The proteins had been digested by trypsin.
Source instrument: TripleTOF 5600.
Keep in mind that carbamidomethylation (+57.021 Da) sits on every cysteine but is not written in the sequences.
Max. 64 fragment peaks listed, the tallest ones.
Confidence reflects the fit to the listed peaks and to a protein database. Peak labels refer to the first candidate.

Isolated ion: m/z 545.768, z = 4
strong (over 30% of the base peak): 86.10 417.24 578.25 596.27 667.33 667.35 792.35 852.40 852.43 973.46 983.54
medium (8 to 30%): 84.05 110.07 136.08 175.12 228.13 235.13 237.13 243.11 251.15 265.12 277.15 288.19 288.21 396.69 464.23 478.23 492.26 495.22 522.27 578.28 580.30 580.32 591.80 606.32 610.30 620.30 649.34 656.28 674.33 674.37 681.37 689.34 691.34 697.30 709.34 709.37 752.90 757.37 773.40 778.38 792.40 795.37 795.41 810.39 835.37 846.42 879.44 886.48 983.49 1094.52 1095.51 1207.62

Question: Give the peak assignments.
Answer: 86.10 is immonium L/I, 110.07 is immonium H, 136.08 is immonium Y, 175.12 is y1, 251.15 is b2, 265.12 is int TY, 288.21 is y2, 396.69 is b7-H2O^2, 417.24 is y3, 478.23 is b8-H2O^2, 495.22 is b4, 578.25 is b5-H2O, 580.30 is y4, 591.80 is b10-H2O^2, 596.27 is b5, 649.34 is y5-H2O, 667.35 is y5, 691.34 is b6-H2O, 709.34 is b6, 757.37 is b13^2, 778.38 is y6-NH3, 792.40 is b7-H2O, 795.41 is y6, 810.39 is b7, 852.43 is y7, 973.46 is b8, 1094.52 is y9, 1207.62 is y10

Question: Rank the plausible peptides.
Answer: LHDETLTYLNQGQSYEIR 0.99

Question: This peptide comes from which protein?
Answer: Upstream-binding protein 1 (UBP1, Q9NZI7), residues 78 to 95 (not unique: other genes encoding it, 1).

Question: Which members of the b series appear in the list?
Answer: b2, b4, b5, b6, b7, b8 and b13.

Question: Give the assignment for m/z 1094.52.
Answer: You are looking at y9 at m/z 1094.52, which corresponds to the last 9 residues (NQGQSYEIR), charge 1+.